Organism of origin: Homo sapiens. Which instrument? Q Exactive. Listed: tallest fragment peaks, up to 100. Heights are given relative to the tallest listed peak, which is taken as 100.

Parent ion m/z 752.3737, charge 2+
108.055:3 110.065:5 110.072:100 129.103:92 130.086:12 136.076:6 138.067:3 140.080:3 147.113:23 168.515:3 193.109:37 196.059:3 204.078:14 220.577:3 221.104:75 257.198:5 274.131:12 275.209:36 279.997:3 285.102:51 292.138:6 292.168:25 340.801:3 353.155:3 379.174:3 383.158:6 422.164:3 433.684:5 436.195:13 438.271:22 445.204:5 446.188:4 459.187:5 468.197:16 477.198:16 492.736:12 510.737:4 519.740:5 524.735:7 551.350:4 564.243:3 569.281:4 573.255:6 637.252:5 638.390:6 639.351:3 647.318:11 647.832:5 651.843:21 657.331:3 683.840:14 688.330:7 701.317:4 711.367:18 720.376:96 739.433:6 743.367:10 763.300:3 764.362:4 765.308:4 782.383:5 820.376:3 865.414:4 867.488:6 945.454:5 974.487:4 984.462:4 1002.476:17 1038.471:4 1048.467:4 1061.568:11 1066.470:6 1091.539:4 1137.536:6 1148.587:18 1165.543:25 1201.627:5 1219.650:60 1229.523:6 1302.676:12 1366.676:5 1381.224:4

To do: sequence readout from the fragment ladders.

The precursor sits at m/z 752.3737 with charge 2+, so the neutral mass is 1502.733 Da.

The y series is read from the C-terminus and starts from water plus a proton (19.018):
y1 147.113: +128.095 = K
y2 275.209: +128.096 = K
y3 438.271: +163.062 = Y
y4 551.350: +113.079 = L/I
y5 638.390: +87.040 = S
y6 739.433: +101.043 = T
y7 867.488: +128.055 = Q
y9 1061.568: +194.080 = possibly G + H (order not shown)
y10 1148.587: +87.019 = S
y12 1366.676: +218.089 = possibly A + F, or A + M(+15.99), or M + S (order not shown)
From the last y ion to the whole peptide (MH+): 137.06 = H

Stepping through the b ions from the N-terminus, beginning from a proton (1.007):
b2 285.102: +284.095 = possibly H + M(+15.99) (order not shown)
b 637.252: +352.150 = a gap of unknown composition
b 765.308: +128.056 = Q
b 1066.470: +301.162 = a gap of unknown composition
b 1229.523: +163.053 = Y
Whole peptide (MH+, less water) minus the last b ion: 256.21 = possibly K + K

From b 285.102, y 1366.676 and the neutral mass: 147.03 = M(+15.99)
From b 285.102, y 1148.587 and the neutral mass: 71.06 = A

What the steps support is HM[Oxidation]AS{194.080}QTSLYKK; they leave the rest open. L is written for L/I.

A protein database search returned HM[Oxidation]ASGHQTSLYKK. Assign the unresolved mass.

The gap of 194.080 is GH, calculated 194.080.
The whole peptide comes to 1502.730 Da, against 1502.733 measured.

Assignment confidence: 99%
Annotated peaks:
mz,ion
110.072,immonium H
129.103,y1-H2O
130.086,y1-NH3
136.076,immonium Y
147.113,y1
221.104,b2-CH4SO
257.198,y2-H2O
275.209,y2
285.102,b2
292.138,b3-CH4SO
292.168,internal-YK
353.155,internal-ASGH
379.174,b4-CH4SO
383.158,b7^2
433.684,b8^2
436.195,b5-CH4SO
438.271,y3
468.197,b9-H2O^2
477.198,b9^2
524.735,b10-H2O^2
551.350,y4
573.255,b6-CH4SO
637.252,b6
638.390,y5
651.843,y12-CH4SO^2
683.840,y12^2
701.317,b7-CH4SO
720.376,precursor-CH4SO^2
739.433,y6
743.367,precursor-H2O^2
765.308,b7
867.488,y7
1002.476,b10-CH4SO
1038.471,a10
1048.467,b10-H2O
1061.568,y9
1066.470,b10
1148.587,y10
1165.543,b11-CH4SO
1201.627,y11-H2O
1219.650,y11
1229.523,b11
1302.676,y12-CH4SO
1366.676,y12